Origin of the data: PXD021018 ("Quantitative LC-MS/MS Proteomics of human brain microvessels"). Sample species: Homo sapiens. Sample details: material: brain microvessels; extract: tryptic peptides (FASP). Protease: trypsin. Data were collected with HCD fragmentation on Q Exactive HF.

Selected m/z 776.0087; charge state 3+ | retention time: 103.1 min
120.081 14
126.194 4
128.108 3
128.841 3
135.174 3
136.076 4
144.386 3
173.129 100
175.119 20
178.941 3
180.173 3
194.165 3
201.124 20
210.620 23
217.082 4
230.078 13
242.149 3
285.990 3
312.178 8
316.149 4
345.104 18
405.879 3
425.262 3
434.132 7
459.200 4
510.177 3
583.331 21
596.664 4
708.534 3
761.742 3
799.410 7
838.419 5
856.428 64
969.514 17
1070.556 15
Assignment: SIDNDFC(cam)GTDMTIGTDSALHR (secure)
Mods: carbamidomethylation on C7
Chemical formula: C94H148N28O37S2
Calculated mass: 2325.0002 Da
Precursor mass error: +1.8 ppm
Bond coverage: 10 of 20
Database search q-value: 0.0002
Measured neutral mass: 2325.004 Da
Residues the ladder does not order: S1-I2, N4-M11, T15-D16, S17-A18
Labelled peaks:
mz,ion
120.081,immonium F
173.129,a2
175.119,y1
201.124,b2
217.082,int(TD)
230.078,int(DN)
312.178,y2
316.149,b3
345.104,int(DND)
425.262,y3
434.132,int(C(cam)GTD)
583.331,y5
799.410,y7
838.419,y8-18
856.428,y8
969.514,y9
1070.556,y10